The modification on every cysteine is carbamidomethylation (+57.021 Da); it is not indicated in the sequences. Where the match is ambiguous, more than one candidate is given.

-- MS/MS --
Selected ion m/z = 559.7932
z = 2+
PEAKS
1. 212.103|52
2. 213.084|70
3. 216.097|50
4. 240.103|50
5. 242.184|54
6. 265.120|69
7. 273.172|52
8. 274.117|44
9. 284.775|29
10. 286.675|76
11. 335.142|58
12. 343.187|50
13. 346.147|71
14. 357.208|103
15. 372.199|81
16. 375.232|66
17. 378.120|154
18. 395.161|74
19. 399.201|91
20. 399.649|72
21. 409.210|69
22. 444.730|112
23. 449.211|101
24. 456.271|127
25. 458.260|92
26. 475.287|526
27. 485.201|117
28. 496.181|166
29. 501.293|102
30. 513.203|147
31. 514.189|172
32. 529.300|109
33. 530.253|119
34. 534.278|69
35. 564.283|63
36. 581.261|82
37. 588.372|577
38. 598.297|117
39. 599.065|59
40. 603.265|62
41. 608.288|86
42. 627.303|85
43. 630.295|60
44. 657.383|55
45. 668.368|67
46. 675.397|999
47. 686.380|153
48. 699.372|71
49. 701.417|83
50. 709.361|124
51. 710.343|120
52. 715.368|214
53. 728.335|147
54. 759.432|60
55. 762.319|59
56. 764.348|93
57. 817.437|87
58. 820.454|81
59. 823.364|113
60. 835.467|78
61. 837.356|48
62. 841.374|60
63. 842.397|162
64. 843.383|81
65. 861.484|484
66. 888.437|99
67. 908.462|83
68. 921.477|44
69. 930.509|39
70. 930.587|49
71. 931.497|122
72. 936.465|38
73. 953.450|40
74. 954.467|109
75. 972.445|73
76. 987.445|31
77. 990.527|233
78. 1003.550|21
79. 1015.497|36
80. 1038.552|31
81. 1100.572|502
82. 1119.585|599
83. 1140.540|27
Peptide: QEWSLTNIK 99%
Molecular formula: C50H79N13O16; Intensity explained: 22%; Source protein: Talin-1 (Tln1, P26039); Location: 349-357; Protein's organism: Mus musculus; Observed mass: 1117.572 Da
Ions assigned:
m/z 475.29: y4
m/z 588.37: y5
m/z 861.48: y7
m/z 990.53: y8
m/z 242.18: y2-18
m/z 458.26: y4-17
m/z 514.19: b4-17
m/z 954.47: b8-18

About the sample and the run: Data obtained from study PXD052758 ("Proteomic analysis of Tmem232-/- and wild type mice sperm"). Sample origin: Mus musculus. Experimental condition: material: sperm from caudal epididymis; time: 8 weeks old; multiplexed genotypes: Tmem232 knockout and wild type. The peptides result from digestion with trypsin. The spectra were recorded on timsTOF Pro. Charge deconvolution was applied to those fragments whose charge was readable.